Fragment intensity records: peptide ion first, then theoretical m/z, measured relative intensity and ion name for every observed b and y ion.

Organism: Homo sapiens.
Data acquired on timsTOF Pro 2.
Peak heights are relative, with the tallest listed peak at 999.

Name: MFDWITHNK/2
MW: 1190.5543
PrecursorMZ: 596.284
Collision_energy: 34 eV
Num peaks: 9
394.143 468 b3
398.215 693 y3
499.262 805 y4
580.222 737 b4
612.346 912 y5
794.354 556 b6
798.426 874 y6
913.453 999 y7
1060.521 325 y8

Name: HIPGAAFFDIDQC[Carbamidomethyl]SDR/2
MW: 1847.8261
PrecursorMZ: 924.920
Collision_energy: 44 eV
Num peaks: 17
251.150 671 b2
377.178 340 y3
405.224 593 b4
476.262 85 b5
547.299 139 b6
665.267 999 y5
694.367 593 b7
780.294 457 y6
841.436 287 b8
893.378 214 y7
956.462 183 b9
1008.405 233 y8
1155.474 236 y9
1302.542 255 y10
1373.579 161 y11
1444.616 259 y12
1598.690 287 y14

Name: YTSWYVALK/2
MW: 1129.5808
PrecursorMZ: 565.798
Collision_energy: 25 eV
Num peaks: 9
265.118 290 b2
331.234 295 y3
430.302 277 y4
593.366 347 y5
779.445 379 y6
866.477 999 y7
871.398 286 b7
967.525 531 y8
984.483 230 b8

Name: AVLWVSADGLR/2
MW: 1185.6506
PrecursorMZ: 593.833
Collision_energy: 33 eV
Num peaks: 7
284.197 720 b3
470.276 388 b4
531.289 462 y5
618.321 999 y6
717.389 547 y7
903.468 591 y8
1016.552 308 y9

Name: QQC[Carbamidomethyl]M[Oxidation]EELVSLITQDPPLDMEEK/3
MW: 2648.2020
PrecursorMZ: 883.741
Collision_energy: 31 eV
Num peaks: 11
651.798 80 y11(2+)
708.340 999 y12(2+)
764.882 472 y13(2+)
808.398 659 y14(2+)
914.474 670 y16(2+)
1034.428 168 b8
1043.517 300 y18(2+)
1073.482 362 y9
1121.460 604 b9
1234.544 498 b10
1415.672 322 y12

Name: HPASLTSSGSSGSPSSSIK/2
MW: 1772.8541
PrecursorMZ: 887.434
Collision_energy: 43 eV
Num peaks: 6
347.229 999 y3
607.320 733 b6
618.346 773 y6
694.352 533 b7
1167.549 873 y13
1539.750 260 y17

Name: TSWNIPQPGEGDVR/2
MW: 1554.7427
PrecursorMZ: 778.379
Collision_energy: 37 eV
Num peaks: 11
274.187 376 y2
446.236 362 y4
489.209 301 b4
602.293 602 b5
699.346 368 b6
729.353 336 y7
827.405 206 b7
857.411 304 y8
954.464 999 y9
1067.548 240 y10
1181.591 209 y11

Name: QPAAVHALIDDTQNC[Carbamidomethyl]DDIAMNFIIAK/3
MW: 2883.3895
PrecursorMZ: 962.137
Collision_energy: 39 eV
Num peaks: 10
331.234 484 y3
705.429 496 y6
817.883 999 b15(2+)
836.470 802 y7
907.507 204 y8
932.910 681 b17(2+)
1090.491 516 b20(2+)
1105.527 547 y19(2+)
1250.645 560 y11
1277.589 541 b23(2+)

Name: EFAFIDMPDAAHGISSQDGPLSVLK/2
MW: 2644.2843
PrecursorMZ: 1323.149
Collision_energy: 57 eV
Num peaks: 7
348.155 723 b3
359.265 600 y3
495.224 438 b4
608.308 340 b5
713.456 999 y7
854.375 226 b7
1243.689 369 y12

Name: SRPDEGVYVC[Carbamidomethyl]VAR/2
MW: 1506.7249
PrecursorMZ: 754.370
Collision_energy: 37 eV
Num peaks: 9
246.156 594 y2
585.263 552 b5
642.284 608 b6
741.353 999 b7
923.477 84 y8
1003.484 419 b9
1052.519 182 y9
1163.515 601 b10
1264.599 468 y11

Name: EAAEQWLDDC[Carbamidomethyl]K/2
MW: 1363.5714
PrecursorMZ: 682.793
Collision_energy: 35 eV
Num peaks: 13
307.143 554 y2
401.167 274 b4
422.170 477 y3
529.225 635 b5
537.197 558 y4
650.281 472 y5
836.361 999 y6
943.416 301 b8
964.419 342 y7
1058.443 481 b9
1093.462 283 y8
1164.499 306 y9
1218.473 135 b10

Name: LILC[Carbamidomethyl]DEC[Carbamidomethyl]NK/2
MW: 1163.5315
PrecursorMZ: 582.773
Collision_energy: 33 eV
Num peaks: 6
421.186 362 y3
550.229 608 y4
665.256 927 y5
825.287 999 y6
938.371 601 y7
1051.455 250 y8